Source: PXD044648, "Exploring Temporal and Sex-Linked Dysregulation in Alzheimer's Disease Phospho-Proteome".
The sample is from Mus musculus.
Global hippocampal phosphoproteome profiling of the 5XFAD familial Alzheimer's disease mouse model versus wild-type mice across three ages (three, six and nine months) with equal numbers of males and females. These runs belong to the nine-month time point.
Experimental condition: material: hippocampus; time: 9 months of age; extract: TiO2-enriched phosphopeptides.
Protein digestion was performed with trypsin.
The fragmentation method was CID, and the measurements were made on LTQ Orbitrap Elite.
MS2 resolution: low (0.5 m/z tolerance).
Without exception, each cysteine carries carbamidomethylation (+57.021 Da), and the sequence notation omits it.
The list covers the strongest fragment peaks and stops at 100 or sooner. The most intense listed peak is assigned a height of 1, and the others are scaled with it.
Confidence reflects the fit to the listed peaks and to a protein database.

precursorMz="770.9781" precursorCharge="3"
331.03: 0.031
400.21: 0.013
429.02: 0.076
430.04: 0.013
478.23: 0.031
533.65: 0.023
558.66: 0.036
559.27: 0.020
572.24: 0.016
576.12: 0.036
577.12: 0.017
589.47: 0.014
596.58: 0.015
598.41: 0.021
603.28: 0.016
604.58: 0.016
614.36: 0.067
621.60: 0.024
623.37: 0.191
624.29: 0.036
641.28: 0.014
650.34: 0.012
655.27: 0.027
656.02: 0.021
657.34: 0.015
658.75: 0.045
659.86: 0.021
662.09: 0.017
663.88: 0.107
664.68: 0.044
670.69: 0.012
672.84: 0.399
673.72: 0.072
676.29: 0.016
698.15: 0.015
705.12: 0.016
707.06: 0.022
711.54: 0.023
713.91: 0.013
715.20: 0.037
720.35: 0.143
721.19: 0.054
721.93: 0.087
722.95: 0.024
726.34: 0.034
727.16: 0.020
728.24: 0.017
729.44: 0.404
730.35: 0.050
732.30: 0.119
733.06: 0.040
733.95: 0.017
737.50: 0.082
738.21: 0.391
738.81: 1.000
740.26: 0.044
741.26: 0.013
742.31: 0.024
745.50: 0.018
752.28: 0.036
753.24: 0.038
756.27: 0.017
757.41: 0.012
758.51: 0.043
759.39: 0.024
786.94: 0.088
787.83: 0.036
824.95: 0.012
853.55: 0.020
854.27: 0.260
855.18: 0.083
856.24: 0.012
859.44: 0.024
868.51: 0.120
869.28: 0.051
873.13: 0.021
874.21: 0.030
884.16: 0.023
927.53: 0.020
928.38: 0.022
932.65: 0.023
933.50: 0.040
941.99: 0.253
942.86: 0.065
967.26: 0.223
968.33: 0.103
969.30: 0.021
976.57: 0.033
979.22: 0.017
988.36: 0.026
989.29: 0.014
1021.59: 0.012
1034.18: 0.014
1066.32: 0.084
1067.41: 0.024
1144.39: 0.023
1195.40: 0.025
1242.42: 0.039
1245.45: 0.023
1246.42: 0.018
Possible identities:
* GRADGDWDDQEVLDYFS[+79.9663]DK: very high, 99%
Elemental formula: C96H136N25O40P; Precursor mass error: +0.5 ppm; Backbone bonds with an ion: 8 of 18; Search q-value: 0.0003; Source protein: Bcl-2-associated transcription factor 1 (Bclaf1, Q8K019); Measured neutral mass: 2309.912 Da
Fragment matches: 331.03 is y3-H3PO4, 429.02 is y3, 430.04 is y3 M+1, 478.23 is y4-H3PO4, 533.65 is y8 2+, 558.66 is b10 2+, 576.12 is y4, 577.12 is y4 M+1, 623.37 is b11 2+, 663.88 is b12-H2O 2+, 672.84 is b12 2+, 729.44 is b13 2+, 738.81 is parent-H3PO4 3+, 740.26 is b7-H2O, 741.26 is b7-H2O M+1, 786.94 is b14 2+, 854.27 is y6, 855.18 is y6 M+1, 868.51 is b15 2+, 941.99 is b16 2+, 967.26 is y7, 988.36 is b9, 989.29 is b9 M+1, 1066.32 is y8, 1067.41 is y8 M+1, 1195.40 is y9, 1245.45 is b11, 1246.42 is b11 M+1